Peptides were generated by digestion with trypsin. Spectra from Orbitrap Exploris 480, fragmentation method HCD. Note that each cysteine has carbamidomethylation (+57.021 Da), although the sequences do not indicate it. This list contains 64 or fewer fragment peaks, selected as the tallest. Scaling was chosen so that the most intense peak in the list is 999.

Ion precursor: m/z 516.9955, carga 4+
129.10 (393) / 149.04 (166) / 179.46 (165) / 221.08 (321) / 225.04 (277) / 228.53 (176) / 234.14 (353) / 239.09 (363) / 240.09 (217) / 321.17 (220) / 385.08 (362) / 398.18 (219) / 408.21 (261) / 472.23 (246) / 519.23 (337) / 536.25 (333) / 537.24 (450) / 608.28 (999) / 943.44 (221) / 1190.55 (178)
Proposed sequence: KFSHLNSEQSNNAAESSSK (0.90)
Mods: none | Chemical formula: C84H133N27O34 | Precursor mass error: +1.0 ppm | Stretches of unproven order: K1-E8, S10-A13, S18-K19
Peak annotations:
129.10 (393) <y1-H2O> / 149.04 (166) <none> / 179.46 (165) <none> / 221.08 (321) <none> / 225.04 (277) <none> / 228.53 (176) <none> / 234.14 (353) <y2> / 239.09 (363) <none> / 240.09 (217) <none> / 321.17 (220) <y3> / 385.08 (362) <none> / 398.18 (219) <none> / 408.21 (261) <y4> / 472.23 (246) <b8²⁺> / 519.23 (337) <y5-H2O> / 536.25 (333) <b9²⁺> / 537.24 (450) <y5> / 608.28 (999) <y6> / 943.44 (221) <b8> / 1190.55 (178) <none>